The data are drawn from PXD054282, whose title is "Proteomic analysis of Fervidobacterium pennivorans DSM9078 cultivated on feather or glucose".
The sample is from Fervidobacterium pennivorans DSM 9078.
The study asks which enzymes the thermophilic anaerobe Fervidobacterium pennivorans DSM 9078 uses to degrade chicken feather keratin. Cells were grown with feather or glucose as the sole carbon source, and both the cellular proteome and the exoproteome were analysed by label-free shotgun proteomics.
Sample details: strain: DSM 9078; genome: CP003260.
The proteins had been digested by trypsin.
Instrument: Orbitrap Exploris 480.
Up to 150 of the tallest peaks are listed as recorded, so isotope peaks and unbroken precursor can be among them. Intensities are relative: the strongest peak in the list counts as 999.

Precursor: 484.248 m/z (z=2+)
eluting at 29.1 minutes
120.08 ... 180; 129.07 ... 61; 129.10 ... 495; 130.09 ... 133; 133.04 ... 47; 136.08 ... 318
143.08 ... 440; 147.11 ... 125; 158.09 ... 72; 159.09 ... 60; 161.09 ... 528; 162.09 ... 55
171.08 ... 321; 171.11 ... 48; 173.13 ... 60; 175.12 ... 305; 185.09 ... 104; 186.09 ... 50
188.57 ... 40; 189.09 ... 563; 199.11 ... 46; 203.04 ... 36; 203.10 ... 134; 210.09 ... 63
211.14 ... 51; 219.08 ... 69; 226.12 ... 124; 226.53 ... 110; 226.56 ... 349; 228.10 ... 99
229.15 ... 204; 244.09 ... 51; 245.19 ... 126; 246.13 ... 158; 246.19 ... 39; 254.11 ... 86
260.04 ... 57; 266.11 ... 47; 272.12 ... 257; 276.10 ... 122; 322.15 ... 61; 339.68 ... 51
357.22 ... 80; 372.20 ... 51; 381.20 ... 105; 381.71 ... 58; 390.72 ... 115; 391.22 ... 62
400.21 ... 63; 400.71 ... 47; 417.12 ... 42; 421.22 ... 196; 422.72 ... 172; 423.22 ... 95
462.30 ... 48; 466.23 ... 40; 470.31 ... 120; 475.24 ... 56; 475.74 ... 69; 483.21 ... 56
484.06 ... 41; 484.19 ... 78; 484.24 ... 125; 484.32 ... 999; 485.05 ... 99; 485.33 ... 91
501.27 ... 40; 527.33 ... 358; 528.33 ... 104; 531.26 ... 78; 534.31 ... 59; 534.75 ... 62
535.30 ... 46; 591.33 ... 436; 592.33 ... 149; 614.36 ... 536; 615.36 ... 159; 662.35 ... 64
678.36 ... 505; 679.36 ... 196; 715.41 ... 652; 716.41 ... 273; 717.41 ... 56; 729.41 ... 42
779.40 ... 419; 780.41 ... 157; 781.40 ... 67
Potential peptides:
1. STTSGLVM(+15.99)R (confident)
Molecular formula: C38H70N12O15S
Bonds covered: 7 of 8
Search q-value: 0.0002
Protein match: Transcriptional regulator (Ferpe_0781, H9UBK5)
Order not shown by the fragments: S1-T2
Peak identities: 175.12: y1, 322.15: y2, 421.22: y3, 534.31: y4, 591.33: y5, 678.36: y6, 339.68: y6++, 779.40: y7, 189.09: b2, 158.09: y1-NH3, 470.31: y4-CH4SO, 527.33: y5-CH4SO, 614.36: y6-CH4SO, 715.41: y7-CH4SO, 381.20: y7-H2O++, 171.08: b2-H2O, 272.12: b3-H2O, 161.09: a2, 475.24: precursor-H2O++, 162.09: a2 isotope, 528.33: y5-CH4SO isotope, 592.33: y5 isotope, 615.36: y6-CH4SO isotope, 679.36: y6 isotope, 716.41: y7-CH4SO isotope, 780.41: y7 isotope